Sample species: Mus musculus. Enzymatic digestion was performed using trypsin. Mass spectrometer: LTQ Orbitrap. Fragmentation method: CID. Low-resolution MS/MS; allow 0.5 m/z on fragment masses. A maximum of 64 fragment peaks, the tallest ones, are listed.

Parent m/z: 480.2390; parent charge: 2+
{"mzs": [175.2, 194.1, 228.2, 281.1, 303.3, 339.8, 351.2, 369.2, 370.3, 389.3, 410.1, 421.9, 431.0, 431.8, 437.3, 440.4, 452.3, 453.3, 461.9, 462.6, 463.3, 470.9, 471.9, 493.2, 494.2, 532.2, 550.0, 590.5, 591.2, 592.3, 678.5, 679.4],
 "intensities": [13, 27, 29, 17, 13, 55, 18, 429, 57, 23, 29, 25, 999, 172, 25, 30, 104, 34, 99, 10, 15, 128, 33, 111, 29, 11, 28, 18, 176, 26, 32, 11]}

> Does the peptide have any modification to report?
Yes. Modification(s): cyclisation to pyroglutamate on the N-terminus and phosphorylation on T5.

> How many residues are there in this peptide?
It has 8 residues.

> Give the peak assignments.
y5(2+) (339.8) | y3 (369.2) | y3 M+1 (370.3) | y6(2+) (389.3) | b4 (410.1) | precursor-98(2+) (431.0) | y4-98 (452.3) | y4-98 M+1 (453.3) | precursor-18(2+) (470.9) | b5-98 (493.2) | b5-98 M+1 (494.2) | y4 (550.0) | b5 (591.2) | b5 M+1 (592.3) | y5 (678.5) | y6-98 (679.4)

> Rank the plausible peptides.
(pyro)-QAVKT(ph)PPR, probability 99%